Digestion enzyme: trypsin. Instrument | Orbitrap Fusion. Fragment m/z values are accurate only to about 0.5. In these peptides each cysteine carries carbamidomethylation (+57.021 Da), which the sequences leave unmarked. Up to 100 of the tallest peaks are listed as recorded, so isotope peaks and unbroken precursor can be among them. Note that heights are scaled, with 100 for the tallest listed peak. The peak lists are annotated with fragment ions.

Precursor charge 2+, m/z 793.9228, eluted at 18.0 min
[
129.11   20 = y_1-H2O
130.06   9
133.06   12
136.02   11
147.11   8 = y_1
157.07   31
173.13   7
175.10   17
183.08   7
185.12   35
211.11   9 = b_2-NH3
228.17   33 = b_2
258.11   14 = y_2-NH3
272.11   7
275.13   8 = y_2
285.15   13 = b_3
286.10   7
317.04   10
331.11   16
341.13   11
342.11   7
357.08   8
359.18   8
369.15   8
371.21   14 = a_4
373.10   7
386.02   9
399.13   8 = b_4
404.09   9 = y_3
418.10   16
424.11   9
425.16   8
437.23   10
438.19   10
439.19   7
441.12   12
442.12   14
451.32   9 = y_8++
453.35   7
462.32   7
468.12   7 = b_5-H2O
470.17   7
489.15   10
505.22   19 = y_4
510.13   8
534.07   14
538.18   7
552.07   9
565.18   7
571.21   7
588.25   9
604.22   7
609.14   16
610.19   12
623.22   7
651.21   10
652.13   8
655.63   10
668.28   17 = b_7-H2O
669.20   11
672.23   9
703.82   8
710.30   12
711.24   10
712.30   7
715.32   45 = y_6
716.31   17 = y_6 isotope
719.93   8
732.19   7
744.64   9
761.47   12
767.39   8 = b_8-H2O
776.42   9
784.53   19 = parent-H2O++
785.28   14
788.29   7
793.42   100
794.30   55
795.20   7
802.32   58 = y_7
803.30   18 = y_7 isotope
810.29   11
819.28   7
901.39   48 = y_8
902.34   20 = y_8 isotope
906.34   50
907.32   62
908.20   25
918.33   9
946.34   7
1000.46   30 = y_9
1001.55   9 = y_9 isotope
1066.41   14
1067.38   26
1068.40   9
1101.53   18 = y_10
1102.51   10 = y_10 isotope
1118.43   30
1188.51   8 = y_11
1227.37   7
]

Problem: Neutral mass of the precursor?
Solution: The m/z less the proton mass (1.00728), all multiplied by 2, is 1585.831 Da.

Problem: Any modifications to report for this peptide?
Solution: None to report.

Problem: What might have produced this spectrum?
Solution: INGNSTVVSPLTEQK
Est. probability: 0.99
Close rivals: none found

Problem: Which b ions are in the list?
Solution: b2, b3 and b4.